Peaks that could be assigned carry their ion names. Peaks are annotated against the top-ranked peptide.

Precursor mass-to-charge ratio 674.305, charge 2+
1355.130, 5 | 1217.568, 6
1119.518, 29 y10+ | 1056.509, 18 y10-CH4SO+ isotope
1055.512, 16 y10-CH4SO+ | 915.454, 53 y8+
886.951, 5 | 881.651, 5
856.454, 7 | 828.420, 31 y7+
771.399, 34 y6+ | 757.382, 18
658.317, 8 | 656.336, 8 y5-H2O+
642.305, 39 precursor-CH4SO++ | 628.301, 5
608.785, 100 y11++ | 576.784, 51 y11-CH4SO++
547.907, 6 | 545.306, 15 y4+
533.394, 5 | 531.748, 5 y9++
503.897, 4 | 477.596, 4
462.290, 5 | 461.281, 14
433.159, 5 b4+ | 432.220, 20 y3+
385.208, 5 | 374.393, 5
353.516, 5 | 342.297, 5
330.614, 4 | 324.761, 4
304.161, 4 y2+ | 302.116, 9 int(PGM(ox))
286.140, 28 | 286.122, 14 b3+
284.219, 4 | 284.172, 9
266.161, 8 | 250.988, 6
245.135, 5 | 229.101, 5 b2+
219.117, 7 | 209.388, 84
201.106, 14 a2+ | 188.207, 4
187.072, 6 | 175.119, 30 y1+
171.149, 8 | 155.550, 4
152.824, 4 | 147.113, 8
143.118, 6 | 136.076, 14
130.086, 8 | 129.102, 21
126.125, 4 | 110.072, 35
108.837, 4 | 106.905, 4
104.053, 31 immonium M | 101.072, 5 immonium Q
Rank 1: MPGM(ox)SGPELQER - 0.99
PTMs: oxidation on M4 | Calculated mass: 1346.5959 Da | Matched intensity: 57% | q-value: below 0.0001 | Protein match: Response regulator transcription factor (H16_A1372, Q0KBW3) | Organism: Cupriavidus necator

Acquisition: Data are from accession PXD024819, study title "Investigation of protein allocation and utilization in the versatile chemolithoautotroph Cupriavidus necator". The sample derives from Cupriavidus necator H16. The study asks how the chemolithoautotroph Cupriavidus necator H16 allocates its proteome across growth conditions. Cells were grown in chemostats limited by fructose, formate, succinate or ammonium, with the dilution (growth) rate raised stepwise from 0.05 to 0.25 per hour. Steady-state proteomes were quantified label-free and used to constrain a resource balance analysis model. The sample: strain: H16 (DSM 428); genome: GCA_000009285.2; material: whole cells; setting: chemostat steady state; medium: minimal medium, ammonium limitation (fructose carbon source); dilution rate: 0.20 per hour. The sample was digested using trypsin. Spectra from Q Exactive HF, fragmentation method HCD.